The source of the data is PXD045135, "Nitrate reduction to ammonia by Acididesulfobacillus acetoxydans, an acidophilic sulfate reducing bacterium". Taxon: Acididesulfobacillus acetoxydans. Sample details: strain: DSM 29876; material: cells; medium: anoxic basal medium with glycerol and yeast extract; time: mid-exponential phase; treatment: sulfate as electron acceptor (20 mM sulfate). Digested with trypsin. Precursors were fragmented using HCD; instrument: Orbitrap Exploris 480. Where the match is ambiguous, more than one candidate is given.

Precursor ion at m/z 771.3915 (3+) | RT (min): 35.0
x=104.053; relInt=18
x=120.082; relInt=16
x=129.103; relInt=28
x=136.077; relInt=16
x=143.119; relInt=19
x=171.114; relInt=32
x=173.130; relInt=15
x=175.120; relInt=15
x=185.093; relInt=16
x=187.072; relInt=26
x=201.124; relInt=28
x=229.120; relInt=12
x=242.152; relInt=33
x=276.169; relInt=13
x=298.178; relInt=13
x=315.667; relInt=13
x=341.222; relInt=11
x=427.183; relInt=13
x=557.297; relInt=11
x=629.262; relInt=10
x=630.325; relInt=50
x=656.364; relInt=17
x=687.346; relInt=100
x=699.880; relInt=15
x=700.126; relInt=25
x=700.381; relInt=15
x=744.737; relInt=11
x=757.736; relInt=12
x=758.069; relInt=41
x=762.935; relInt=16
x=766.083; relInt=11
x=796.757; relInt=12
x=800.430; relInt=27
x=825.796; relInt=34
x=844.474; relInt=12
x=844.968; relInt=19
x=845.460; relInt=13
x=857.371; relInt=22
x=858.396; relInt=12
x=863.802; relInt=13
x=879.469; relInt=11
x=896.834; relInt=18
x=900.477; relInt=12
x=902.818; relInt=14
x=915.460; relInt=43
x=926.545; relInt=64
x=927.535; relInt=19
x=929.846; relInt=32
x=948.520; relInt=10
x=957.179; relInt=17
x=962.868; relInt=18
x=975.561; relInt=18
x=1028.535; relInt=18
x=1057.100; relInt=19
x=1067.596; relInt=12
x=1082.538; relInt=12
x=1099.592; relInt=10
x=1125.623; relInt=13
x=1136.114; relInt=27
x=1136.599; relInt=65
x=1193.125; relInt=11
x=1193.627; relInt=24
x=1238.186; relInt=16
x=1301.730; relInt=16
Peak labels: 175.120 y1 +R, 630.325 y6, 315.667 y6^2, 687.346 y7 +G, 800.430 y8 +I, 915.460 y9 +D, 1028.535 y10 +L, 1099.592 y11 +A, 171.114 b2 +AV, 242.152 b3 +A, 341.222 b4 +V, 656.364 b7 +SDI, 1082.538 b11, 143.119 a2, 427.183 int PAEE, 629.262 int PAEEMA, 104.053 immonium M
Candidates:
  AVAVSDIPAEEMALDIGPASAER | 99%
PTMs: none
Mass error: +7.0 ppm
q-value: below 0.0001
Protein match: Phosphoglycerate kinase (pgk, A0A8S0WDY2)
Observed mass: 2311.153 Da